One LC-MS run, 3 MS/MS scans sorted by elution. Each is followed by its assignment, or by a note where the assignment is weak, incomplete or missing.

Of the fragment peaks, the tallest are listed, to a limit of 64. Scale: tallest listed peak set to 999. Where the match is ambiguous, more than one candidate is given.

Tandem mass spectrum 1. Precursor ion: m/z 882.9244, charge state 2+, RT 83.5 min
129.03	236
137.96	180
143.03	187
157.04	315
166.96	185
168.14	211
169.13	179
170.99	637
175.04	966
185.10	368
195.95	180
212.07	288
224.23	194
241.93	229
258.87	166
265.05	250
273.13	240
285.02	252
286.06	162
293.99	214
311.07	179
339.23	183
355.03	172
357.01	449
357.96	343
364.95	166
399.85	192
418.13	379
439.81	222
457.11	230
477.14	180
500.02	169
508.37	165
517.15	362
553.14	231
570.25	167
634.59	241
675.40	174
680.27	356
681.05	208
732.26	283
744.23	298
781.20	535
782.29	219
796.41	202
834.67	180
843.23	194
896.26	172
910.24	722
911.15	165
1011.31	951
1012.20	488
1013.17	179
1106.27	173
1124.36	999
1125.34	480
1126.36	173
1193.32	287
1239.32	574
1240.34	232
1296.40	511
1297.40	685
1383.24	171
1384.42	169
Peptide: VANPSGN(deam)LTETYVQDR (confidence 85%)
Marked peaks:
m/z 175.04: y1 +R
m/z 418.13: y3 +QD
m/z 517.15: y4 +V
m/z 680.27: y5 +Y
m/z 781.20: y6 +T
m/z 910.24: y7 +E
m/z 1011.31: y8 +T
m/z 1124.36: y9 +L
m/z 1239.32: y10 +N(deam)
m/z 1296.40: y11 +G
m/z 170.99: b2 +VA
m/z 285.02: b3 +N
m/z 157.04: y1-H2O
m/z 500.02: y4-NH3
m/z 364.95: b4-NH3
m/z 143.03: a2
m/z 782.29: y6 iso1
m/z 911.15: y7 iso1
m/z 1012.20: y8 iso1
m/z 1125.34: y9 iso1
m/z 1240.34: y10 iso1

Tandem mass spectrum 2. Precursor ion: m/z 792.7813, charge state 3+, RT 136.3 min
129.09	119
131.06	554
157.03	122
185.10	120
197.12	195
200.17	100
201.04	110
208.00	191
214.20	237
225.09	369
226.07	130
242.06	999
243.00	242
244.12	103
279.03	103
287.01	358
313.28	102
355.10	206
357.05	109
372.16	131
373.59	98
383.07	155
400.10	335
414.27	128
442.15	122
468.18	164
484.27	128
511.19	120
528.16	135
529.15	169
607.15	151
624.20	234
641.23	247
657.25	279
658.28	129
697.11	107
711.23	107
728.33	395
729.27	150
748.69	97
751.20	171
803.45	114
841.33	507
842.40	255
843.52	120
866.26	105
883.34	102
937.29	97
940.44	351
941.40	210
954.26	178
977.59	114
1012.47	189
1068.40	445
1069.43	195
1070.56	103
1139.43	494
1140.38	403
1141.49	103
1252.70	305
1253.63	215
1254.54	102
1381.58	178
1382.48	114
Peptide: LQLN(deam)GNLQLELAQVLAQERPK (confidence 75%) / LQLNGN(deam)LQLELAQVLAQERPK (confidence 15%)
Marked peaks, assuming the first:
m/z 400.10: y3 +RPK
m/z 529.15: y4 +E
m/z 657.25: y5 +Q
m/z 728.33: y6 +A
m/z 841.33: y7 +L
m/z 940.44: y8 +V
m/z 1139.43: y10 +AQ
m/z 1252.70: y11 +L
m/z 1381.58: y12 +E
m/z 954.26: y17²⁺
m/z 242.06: b2 +LQ
m/z 355.10: b3 +L
m/z 641.23: b6 +N(deam)GN
m/z 129.09: y1-H2O
m/z 511.19: y4-H2O
m/z 711.23: y6-NH3
m/z 225.09: b2-NH3
m/z 624.20: b6-NH3
m/z 1068.40: y9 or y19²⁺
m/z 658.28: y5 iso1
m/z 729.27: y6 iso1
m/z 842.40: y7 iso1
m/z 941.40: y8 iso1
m/z 1140.38: y10 iso1
m/z 1253.63: y11 iso1
m/z 1382.48: y12 iso1

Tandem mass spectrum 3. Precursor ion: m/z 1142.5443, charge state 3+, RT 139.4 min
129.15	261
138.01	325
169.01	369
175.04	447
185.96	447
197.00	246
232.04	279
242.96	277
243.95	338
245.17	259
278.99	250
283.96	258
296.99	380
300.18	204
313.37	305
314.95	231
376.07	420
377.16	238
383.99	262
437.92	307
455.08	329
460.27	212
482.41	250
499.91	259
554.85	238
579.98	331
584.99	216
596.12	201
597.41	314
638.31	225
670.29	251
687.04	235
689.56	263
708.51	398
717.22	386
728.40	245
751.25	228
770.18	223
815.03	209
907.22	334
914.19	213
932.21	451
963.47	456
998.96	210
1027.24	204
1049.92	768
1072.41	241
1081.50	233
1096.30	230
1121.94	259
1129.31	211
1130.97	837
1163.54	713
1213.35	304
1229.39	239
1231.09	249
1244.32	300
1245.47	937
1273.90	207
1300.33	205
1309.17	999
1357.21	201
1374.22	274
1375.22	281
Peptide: unassigned

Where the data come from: The sample was sourced from Homo sapiens. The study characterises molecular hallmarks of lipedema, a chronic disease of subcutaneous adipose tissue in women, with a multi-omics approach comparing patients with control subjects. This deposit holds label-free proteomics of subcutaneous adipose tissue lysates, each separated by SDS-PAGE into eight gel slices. Sample details: run type: fraction series; material: subcutaneous adipose tissue; fraction: gel slice 1. The digest was prepared with trypsin. Measured on Orbitrap Fusion Lumos. Fragment m/z values are accurate only to about 0.5.